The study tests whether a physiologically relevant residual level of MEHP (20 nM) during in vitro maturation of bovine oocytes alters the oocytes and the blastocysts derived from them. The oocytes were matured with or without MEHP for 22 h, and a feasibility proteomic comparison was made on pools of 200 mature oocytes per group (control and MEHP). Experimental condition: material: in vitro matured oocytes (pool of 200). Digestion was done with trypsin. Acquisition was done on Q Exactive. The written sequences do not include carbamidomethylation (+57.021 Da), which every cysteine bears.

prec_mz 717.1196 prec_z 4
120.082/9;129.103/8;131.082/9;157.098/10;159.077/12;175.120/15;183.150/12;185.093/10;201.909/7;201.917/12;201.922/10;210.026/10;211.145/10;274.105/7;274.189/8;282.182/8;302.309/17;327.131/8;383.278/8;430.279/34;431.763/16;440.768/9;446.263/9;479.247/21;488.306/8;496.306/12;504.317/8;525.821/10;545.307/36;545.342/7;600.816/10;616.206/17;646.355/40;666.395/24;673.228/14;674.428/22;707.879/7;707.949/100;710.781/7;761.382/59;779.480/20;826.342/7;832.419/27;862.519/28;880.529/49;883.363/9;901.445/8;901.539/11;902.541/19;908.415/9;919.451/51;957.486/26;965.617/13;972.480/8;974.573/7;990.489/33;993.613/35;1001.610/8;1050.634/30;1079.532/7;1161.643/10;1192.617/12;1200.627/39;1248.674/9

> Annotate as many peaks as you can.
129.10: internal GV-CO; 131.08: internal AS-CO; 157.10: internal GV; 159.08: internal AS; 175.12: y1; 183.15: internal PL-CO; 211.15: internal PL; 274.11: internal SAD; 274.19: y2; 282.18: internal PLA; 327.13: internal PDN; 383.28: b3; 430.28: y4; 431.76: b8-H2O 2+; 440.77: b8 2+; 488.31: b9-H2O 2+; 525.82: b10 2+; 545.31: y5; 600.82: y12 2+; 616.21: internal PDNCE; 646.36: y6; 666.40: b6; 761.38: y7; 779.48: b7; 832.42: y8; 862.52: b8-H2O; 880.53: b8; 901.45: y9-H2O; 908.42: y17 2+; 919.45: y9; 965.62: a9; 972.48: y10-H2O; 990.49: y10; 993.61: b9; 1050.63: b10; 1200.63: y12

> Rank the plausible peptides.
LIRPADLTLGPDNCEPLASADTDGVVR, 99%